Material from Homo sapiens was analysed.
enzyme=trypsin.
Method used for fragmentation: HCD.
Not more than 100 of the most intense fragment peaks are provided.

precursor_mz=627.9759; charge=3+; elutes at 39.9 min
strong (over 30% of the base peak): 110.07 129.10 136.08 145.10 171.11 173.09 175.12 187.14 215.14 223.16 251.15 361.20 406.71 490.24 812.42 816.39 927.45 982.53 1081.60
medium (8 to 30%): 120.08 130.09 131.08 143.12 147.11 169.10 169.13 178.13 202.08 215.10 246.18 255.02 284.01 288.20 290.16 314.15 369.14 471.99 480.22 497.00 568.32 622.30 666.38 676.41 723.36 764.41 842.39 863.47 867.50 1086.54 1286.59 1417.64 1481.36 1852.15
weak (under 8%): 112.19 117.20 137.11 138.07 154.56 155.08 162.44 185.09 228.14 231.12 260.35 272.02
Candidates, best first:
  HLTIMMDIDGKHEWR (secure, 99%)
Modifications: none | Monoisotopic mass: 1880.9026 Da | Precursor mass error: +1.8 ppm | Taxon: Homo sapiens | Observed mass: 1880.906 Da | Residues the ladder does not order: H1-L2, T3-I4, M6-D7, G10-K11
Interpreted peaks:
110.07 → immonium H
175.12 → y1
187.14 → internal-LT-CO
215.14 → internal-LT
223.16 → a2
251.15 → b2
314.15 → y4²⁺
361.20 → y2
406.71 → y6²⁺
490.24 → y3
622.30 → p-NH3³⁺
812.42 → y6
816.39 → y13²⁺
842.39 → b7
927.45 → y7
1286.59 → y10
1417.64 → y11